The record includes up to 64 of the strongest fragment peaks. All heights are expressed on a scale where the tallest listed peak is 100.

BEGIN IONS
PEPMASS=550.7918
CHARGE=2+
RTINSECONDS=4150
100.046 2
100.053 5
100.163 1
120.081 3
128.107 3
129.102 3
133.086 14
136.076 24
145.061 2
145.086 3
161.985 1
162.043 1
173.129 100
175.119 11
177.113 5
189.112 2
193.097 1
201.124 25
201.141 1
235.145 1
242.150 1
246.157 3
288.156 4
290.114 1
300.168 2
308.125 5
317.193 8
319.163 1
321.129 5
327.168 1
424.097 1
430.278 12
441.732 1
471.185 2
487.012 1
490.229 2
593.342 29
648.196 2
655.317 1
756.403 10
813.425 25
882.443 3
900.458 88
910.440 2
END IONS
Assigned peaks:
  173.129 a2
  900.458 y8
  593.342 y5
  813.425 y7
  201.124 b2
  136.076 imm Y
  430.278 y4
  175.119 y1
  756.403 y6
  317.193 y3
  308.125 internal SGY
  288.156 b3
  246.157 y2
  882.443 y8-H2O
  471.185 internal SGYY
  145.061 internal SG
  300.168 y3-NH3
  490.229 b5-H2O
  327.168 b4-H2O
  290.114 internal SGY-H2O
  441.732 y8-H2O++
Candidate: SLSGYYLAAR, probability 99%
PTMs: none
Mass error: +2.6 ppm
Share of listed intensity explained: 85%
Bonds covered: 8 of 9
Stretches of unproven order: S1-L2

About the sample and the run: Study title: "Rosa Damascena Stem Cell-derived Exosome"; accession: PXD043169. The sample comes from Rosa x damascena. Proteins lysed in SDS buffer by boiling, quantified by BCA, 20 µg separated by 12% SDS-PAGE, gel sliced into molecular-weight fractions, reduced, alkylated, in-gel trypsin digested, peptides extracted; LC-MS/MS on Q Exactive. Experimental condition: material: stem cell-derived exosome; extract: SDS-PAGE in-gel tryptic digest. Cleaved with trypsin. Mass spectrometer: Q Exactive.